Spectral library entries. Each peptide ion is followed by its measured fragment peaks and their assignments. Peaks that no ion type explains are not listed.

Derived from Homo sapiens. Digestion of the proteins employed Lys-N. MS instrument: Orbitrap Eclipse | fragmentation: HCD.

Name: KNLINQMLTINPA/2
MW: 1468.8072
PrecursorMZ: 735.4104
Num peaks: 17
169.097 69 y2-H2O
187.107 999 y2
187.142 75 internal LT-CO
215.141 69 internal LT
284.124 82 y3-NH3
301.151 165 y3
374.148 59 internal NQM
421.734 57 b7²⁺
711.405 126 b6
824.432 77 b7-H2O
842.451 216 b7
955.535 207 b8
1038.578 166 b9-H2O
1039.552 71 b9-NH3
1056.589 129 b9
1169.668 105 b10
1283.713 110 b11
How sure: 99%

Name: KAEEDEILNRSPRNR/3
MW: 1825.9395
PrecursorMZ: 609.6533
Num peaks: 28
157.109 44 y1-H2O
175.118 84 y1
183.112 52 b2-NH3
200.139 69 b2
498.282 39 y8-NH3²⁺
554.820 41 y9-NH3²⁺
563.332 108 y9²⁺
566.950 74 y14³⁺
573.248 76 b5
603.648 199 precursor-H2O³⁺
603.978 999 precursor-NH3³⁺
618.844 51 y10-H2O²⁺
619.340 147 y10-NH3²⁺
627.851 249 y10²⁺
629.346 38 y5
676.853 74 y11-NH3²⁺
685.366 161 y11²⁺
740.891 72 y12-H2O²⁺
741.381 124 y12-NH3²⁺
749.895 174 y12²⁺
805.407 123 y13-H2O²⁺
805.896 350 y13-NH3²⁺
814.406 421 y13²⁺
826.910 47 b14²⁺
827.409 64 b14²⁺+i
840.911 110 y14-H2O²⁺
841.416 657 y14-NH3²⁺
849.929 673 y14²⁺
How sure: 99%

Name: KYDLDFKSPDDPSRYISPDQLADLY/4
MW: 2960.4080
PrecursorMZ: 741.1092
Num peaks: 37
120.081 95 imm F
136.075 780 imm Y
182.081 999 y1
185.129 79 internal LA
201.123 300 internal IS
213.087 172 internal PD
229.118 164 internal DL
295.164 270 y2
300.155 217 internal LAD
341.145 248 internal PDQ
407.192 100 b3
605.289 119 b10²⁺
635.301 285 b5
640.294 136 internal PDQLAD
647.654 87 b16³⁺
662.805 454 b11²⁺
676.662 316 b17³⁺
676.995 441 b17³⁺+i
704.375 95 internal PSRYIS
747.354 566 b19³⁺
790.043 572 b20³⁺
790.373 925 b20³⁺+i
827.741 103 b21³⁺
910.465 223 b7
914.433 96 b15²⁺
970.972 291 b16²⁺
997.497 167 b8
1005.489 167 b17-H2O²⁺
1005.981 271 b17-NH3²⁺
1014.488 470 b17²⁺
1111.526 87 b19-H2O²⁺
1120.534 686 b19²⁺
1175.547 95 b20-H2O²⁺
1184.560 684 b20²⁺
1324.605 243 b11
1334.139 101 b23²⁺
1334.636 215 b23²⁺+i
How sure: 99%